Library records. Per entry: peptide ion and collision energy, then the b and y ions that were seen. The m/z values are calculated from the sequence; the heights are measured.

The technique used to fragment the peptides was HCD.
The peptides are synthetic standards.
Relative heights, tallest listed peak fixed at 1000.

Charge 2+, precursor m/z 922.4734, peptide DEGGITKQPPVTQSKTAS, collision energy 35
106.0499 = 12 [y1]
177.0870 = 12 [y2]
245.0768 = 176 [b2]
278.1347 = 31 [y3]
302.0983 = 121 [b3]
359.1198 = 891 [b4]
406.2296 = 171 [y4]
463.7325 = 28 [b9++]
472.2038 = 210 [b5]
493.2617 = 195 [y5]
508.2746 = 14 [y10++]
512.2589 = 22 [b10++]
573.2515 = 229 [b6]
612.3170 = 18 [b12++]
621.3203 = 71 [y6]
636.3513 = 19 [y12++]
686.8752 = 31 [y13++]
701.3464 = 127 [b7]
719.8622 = 11 [b14++]
722.3679 = 153 [y7]
800.4387 = 41 [y16++]
829.4050 = 940 [b8]
834.4336 = 123 [b16++]
864.9600 = 25 [y17++]
869.9521 = 73 [b17++]
918.4891 = 113 [y9]
926.4578 = 67 [b9]
1015.5419 = 1000 [y10]
1122.5790 = 94 [b11]
1143.6005 = 17 [y11]
1223.6266 = 42 [b12]
1271.6954 = 30 [y12]
1351.6852 = 22 [b13]
1372.7430 = 44 [y13]
1438.7173 = 19 [b14]

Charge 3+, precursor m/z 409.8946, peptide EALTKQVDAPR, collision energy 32
136.5895 = 23 [y2++]
172.1080 = 12 [y3++]
175.1190 = 277 [y1]
201.0870 = 65 [b2]
229.6215 = 7 [y4++]
272.1717 = 364 [y2]
279.1557 = 6 [y5++]
314.1711 = 4 [b3]
343.2088 = 1000 [y3]
407.2325 = 222 [y7++]
415.2187 = 5 [b4]
457.7563 = 192 [y8++]
458.2358 = 784 [y4]
514.2984 = 48 [y9++]
549.8170 = 18 [y10++]
557.3042 = 372 [y5]
671.3723 = 6 [b6]
685.3628 = 454 [y6]
813.4577 = 56 [y7]
914.5054 = 21 [y8]

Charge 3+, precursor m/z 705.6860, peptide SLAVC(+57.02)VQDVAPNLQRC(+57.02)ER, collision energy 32
175.1190 = 98 [y1]
201.1234 = 390 [b2]
272.1605 = 396 [b3]
371.2289 = 47 [b4]
431.2216 = 5 [y6++]
464.1922 = 15 [y3]
531.2595 = 15 [b5]
536.7695 = 77 [y8++]
572.2880 = 141 [y9++]
620.2933 = 11 [y4]
621.8222 = 475 [y10++]
679.3357 = 213 [y11++]
743.3650 = 506 [y12++]
792.8992 = 441 [y13++]
872.9145 = 1000 [y14++]
873.4135 = 651 [b8]
922.4487 = 347 [y15++]
957.9673 = 446 [y16++]
1072.5316 = 20 [y8]
1143.5687 = 9 [y9]
1242.6372 = 6 [y10]

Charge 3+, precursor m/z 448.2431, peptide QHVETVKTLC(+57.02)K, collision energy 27
147.1128 = 184 [y1]
261.1412 = 61 [y4++]
266.1248 = 62 [b2]
307.1435 = 347 [y2]
325.1887 = 284 [y5++]
365.1932 = 26 [b3]
374.7229 = 73 [y6++]
411.7271 = 13 [b7++]
420.2275 = 232 [y3]
425.2468 = 270 [y7++]
489.7681 = 335 [y8++]
494.2358 = 18 [b4]
518.7929 = 36 [b9++]
521.2752 = 1000 [y4]
539.3022 = 678 [y9++]
595.2834 = 64 [b5]
598.8082 = 99 [b10++]
607.8317 = 152 [y10++]
649.3702 = 562 [y5]
694.3519 = 44 [b6]
748.4386 = 67 [y6]
849.4863 = 104 [y7]
978.5289 = 40 [y8]

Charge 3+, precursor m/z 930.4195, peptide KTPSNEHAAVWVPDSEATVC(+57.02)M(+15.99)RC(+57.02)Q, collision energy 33
147.0764 = 124 [y1]
230.1499 = 203 [b2]
385.6407 = 48 [y5++]
397.6932 = 165 [b7++]
433.2118 = 383 [b8++]
463.2082 = 128 [y3]
468.7303 = 1000 [b9++]
518.2645 = 943 [b10++]
610.2436 = 87 [y4]
611.3042 = 533 [b11++]
657.3203 = 62 [b6]
660.8384 = 286 [b12++]
735.2945 = 313 [y12++]
770.2742 = 503 [y5]
794.3792 = 90 [b7]
865.4163 = 89 [b8]
869.3427 = 229 [y6]
936.4534 = 195 [b9]
970.3903 = 254 [y7]
1035.5217 = 439 [b10]
1041.4275 = 151 [y8]
1170.4700 = 68 [y9]
1221.6011 = 172 [b11]
1257.5021 = 130 [y10]
1320.6696 = 335 [b12]
1372.5291 = 59 [y11]
1469.5818 = 279 [y12]